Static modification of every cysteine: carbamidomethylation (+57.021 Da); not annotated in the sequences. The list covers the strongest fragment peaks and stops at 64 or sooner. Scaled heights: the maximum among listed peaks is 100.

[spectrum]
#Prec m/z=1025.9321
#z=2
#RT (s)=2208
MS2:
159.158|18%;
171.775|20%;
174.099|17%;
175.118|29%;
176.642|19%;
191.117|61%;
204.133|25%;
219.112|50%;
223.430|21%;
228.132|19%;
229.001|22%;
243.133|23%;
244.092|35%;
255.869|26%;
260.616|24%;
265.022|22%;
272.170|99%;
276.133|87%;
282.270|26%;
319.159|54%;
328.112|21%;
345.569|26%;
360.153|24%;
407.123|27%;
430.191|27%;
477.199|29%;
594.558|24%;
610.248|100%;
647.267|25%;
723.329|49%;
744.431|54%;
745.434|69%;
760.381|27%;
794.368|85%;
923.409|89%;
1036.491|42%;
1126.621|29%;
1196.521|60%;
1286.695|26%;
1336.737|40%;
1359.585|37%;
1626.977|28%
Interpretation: FAGADETYCIEALM[+31.9898]QDGK 0.90
Modified residues: dioxidation on M14; Formula: C86H131N21O33S2; Monoisotopic mass: 2049.8660 Da; Backbone bonds with an ion: 11 of 17; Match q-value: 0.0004; Taxon: Flavobacterium johnsoniae
Fragment annotation: 610.248 is y5, 923.409 is y8, 276.133 is b3, 794.368 is y7, 191.117 is a2, 1196.521 is y10, 319.159 is y3, 219.112 is b2, 723.329 is y6, 1036.491 is y9, 1359.585 is y11, 244.092 is int. QD, 477.199 is int. EALM[+31.9898], 430.191 is y4-NH3, 407.123 is int. M[+31.9898]QD, 204.133 is y2, 243.133 is int. IE

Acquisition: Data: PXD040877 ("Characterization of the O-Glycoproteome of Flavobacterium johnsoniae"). The sample material stems from Flavobacterium johnsoniae UW101. Conditions of this sample: strain: UW101; material: soluble fraction; extract: SDS-PAGE gel bands, trypsin digest. The enzyme used for digestion was trypsin. Mass spectrometer used: Orbitrap Fusion Lumos.